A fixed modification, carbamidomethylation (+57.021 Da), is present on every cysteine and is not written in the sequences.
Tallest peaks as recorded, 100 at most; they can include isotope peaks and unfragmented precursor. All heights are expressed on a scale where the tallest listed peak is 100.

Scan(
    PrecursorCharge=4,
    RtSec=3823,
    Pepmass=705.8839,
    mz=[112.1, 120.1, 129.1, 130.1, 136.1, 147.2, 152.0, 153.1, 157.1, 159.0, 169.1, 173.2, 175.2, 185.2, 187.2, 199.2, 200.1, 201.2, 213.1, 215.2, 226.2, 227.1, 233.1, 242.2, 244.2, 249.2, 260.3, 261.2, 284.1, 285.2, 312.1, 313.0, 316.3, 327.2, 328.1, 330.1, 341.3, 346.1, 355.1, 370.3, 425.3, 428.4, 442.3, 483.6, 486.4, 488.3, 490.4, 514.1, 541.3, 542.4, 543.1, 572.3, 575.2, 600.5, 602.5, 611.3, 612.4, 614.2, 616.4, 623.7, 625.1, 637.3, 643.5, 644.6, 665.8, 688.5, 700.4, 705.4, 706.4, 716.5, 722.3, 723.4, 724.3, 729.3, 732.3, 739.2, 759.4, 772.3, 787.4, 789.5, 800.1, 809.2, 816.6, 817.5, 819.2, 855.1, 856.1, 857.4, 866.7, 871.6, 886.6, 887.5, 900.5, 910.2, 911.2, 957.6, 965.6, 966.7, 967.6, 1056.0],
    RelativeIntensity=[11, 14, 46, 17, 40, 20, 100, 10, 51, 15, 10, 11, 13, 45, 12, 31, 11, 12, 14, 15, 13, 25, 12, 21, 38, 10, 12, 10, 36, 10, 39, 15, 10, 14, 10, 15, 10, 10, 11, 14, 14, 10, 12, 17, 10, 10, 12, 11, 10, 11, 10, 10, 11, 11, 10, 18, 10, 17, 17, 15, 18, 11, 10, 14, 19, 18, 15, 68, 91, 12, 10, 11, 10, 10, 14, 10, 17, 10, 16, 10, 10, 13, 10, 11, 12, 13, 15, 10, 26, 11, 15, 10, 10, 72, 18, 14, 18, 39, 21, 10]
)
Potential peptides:
1. [+26.0157]-VWIFKGEILGGMAAVEQPEKPAAQPK (prob. 0.90)
Calculated monoisotopic mass: 2819.5044 Da
Error: +0.7 ppm
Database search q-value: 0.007
Protein: Small ribosomal subunit protein uS3 (rpsC, P0A7V5)
Protein positions: 200-225
Protein's organism: Escherichia coli
Neutral mass: 2819.506 Da
Stretches of unproven order: V1-W2, G6-E7, G10-V15, E16-Q17, P18-K20, P21-Q24
Ions assigned:
129.1,y1-H2O
312.1,b2
244.2,y2
284.1,a2
227.1,y2-NH3
147.2,y1
611.3,y6
965.6,y9
700.4,b5
159.0,Imm-W
886.6,b7
120.1,Imm-F
425.3,b3
226.2,y2-H2O
855.1,y17(2+)
800.1,b15(2+)
887.5,b7 13C
572.3,b4

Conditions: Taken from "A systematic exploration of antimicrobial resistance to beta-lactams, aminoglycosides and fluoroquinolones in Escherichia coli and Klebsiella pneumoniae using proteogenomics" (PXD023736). Taxon: Escherichia coli. The sample: material: cell pellet; medium: Mueller-Hinton II broth; time: overnight culture. The digest was prepared with trypsin. Fragment spectra were generated by HCD and measured on Orbitrap Fusion Lumos. Fragment masses are of low resolution, good to about 0.5 m/z.